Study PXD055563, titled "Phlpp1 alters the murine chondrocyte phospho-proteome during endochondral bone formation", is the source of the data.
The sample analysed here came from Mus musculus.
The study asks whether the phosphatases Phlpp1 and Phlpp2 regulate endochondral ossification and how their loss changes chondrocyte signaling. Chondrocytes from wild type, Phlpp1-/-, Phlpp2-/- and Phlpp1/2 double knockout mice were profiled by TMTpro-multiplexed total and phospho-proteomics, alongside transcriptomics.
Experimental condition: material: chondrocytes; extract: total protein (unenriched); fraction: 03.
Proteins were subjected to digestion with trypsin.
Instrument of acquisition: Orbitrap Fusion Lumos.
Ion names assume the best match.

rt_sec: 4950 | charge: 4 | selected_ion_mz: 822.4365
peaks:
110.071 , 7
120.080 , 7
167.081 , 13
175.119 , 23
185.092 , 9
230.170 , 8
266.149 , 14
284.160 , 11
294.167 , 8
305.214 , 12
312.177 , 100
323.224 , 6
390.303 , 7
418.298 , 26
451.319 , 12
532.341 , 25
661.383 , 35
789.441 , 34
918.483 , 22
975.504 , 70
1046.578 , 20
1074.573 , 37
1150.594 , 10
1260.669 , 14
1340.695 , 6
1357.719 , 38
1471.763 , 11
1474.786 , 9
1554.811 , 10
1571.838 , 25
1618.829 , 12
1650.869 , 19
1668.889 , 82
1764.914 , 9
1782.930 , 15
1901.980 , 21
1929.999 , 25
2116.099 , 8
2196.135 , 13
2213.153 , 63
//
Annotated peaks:
* 175.119 = y1 +R
* 312.177 = y2 +H
* 1150.594 = y10
* 1474.786 = y13 +PAR
* 1571.838 = y14 +P
* 1668.889 = y15 +P
* 1782.930 = y16 +N
* 1929.999 = y17 +F
* 2116.099 = y19 +SV
* 2213.153 = y20 +P
* 418.298 = b1 +(tmtpro)-L
* 532.341 = b2 +N
* 661.383 = b3 +E
* 789.441 = b4 +Q
* 918.483 = b5 +E
* 975.504 = b6 +G
* 1074.573 = b7 +V
* 1357.719 = b10 +PSV
* 1618.829 = b12 +FN
* 294.167 = y2-H2O
* 1554.811 = y14-NH3
* 1650.869 = y15-H2O
* 1764.914 = y16-H2O
* 2196.135 = y20-NH3
* 1340.695 = b10-NH3
* 390.303 = a1
* 1046.578 = a7
* 167.081 = int. PS-H2O
* 185.092 = int. PS
* 266.149 = int. PPA
* 284.160 = int. VPS
* 110.071 = imm. H
* 120.080 = imm. F
* 305.214 = whole tag
Proposed peptide: (tmtpro)-LNEQEGVPSVFNPPPARPLQVNTADHR
Assignment confidence: secure
Modified residues: a TMTpro tag on the N-terminus
Elemental formula: C138[13C]7H229N41[15N]2O44
Theoretical neutral mass: 3285.7179 Da
Precursor mass error: -0.3 ppm
Backbone bonds with an ion: 16 of 26
Protein match: FAS-associated factor 2 (Faf2, Q3TDN2)
Location: 51-77
Protein's organism: Mus musculus